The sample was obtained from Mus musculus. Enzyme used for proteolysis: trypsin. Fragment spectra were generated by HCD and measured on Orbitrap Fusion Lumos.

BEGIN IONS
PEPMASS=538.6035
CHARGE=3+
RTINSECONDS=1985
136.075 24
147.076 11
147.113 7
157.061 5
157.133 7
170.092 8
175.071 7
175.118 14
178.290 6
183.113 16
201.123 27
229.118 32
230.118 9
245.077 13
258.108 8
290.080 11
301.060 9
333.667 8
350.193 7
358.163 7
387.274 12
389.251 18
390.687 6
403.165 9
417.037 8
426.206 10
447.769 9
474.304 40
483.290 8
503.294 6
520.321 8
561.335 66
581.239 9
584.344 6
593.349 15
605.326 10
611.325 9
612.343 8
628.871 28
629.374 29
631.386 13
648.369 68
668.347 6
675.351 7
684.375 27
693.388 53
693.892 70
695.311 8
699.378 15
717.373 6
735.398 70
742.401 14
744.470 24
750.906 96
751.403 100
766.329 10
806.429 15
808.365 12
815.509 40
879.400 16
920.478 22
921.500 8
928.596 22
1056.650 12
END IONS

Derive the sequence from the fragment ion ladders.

Precursor at m/z 538.6035 and 3+, hence neutral mass 1612.789 Da.

From the C-terminus, the y series, with water plus one proton (19.018) as its origin:
y1 175.118: +156.100 = R
y3 387.274: +212.156 = a gap that may be L/I + V (this step gives no order)
y4 474.304: +87.030 = S
y5 561.335: +87.031 = S
y6 648.369: +87.034 = S
y7 735.398: +87.029 = S
y8 806.429: +71.031 = A
y? 920.478: +114.049 = perhaps N, or G + G
Intact peptide (MH+) less the final y ion: 693.32 = residues not identified by this step

b ions: N-terminus first, starting mass one proton (1.007):
b? 581.239: +580.232 = residues not identified by this step
b? 808.365: +227.126 = a gap that may be A + R, or L/I + N, or Q + V (this step gives no order)
b? 879.400: +71.035 = A

Across the two ladders, b 581.239 to the complement of y 920.478: 113.09 = L/I

Putting the steps together: [580.232 Da]L[114.049 Da]ASSSS[212.156 Da]R. This is not a full sequence. Any L could be I.

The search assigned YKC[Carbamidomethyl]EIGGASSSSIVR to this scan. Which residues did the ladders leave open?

The gap of 580.232 is YKC[Carbamidomethyl]E, calculated 580.232.
The gap of 114.049 is GG, calculated 114.043.
The gap of 212.156 is IV, calculated 212.152.
The whole peptide comes to 1612.788 Da, against 1612.789 measured.

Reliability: 99%
Ions assigned: 175.12 -> y(1)+ | 387.27 -> y(3)+ | 474.30 -> y(4)+ | 561.34 -> y(5)+ | 648.37 -> y(6)+ | 735.40 -> y(7)+ | 806.43 -> y(8)+ | 920.48 -> y(10)+ | 581.24 -> b(4)+ | 808.37 -> b(7)+ | 879.40 -> b(8)+ | 403.17 -> int. C[Carbamidomethyl]EI | 136.08 -> imm Y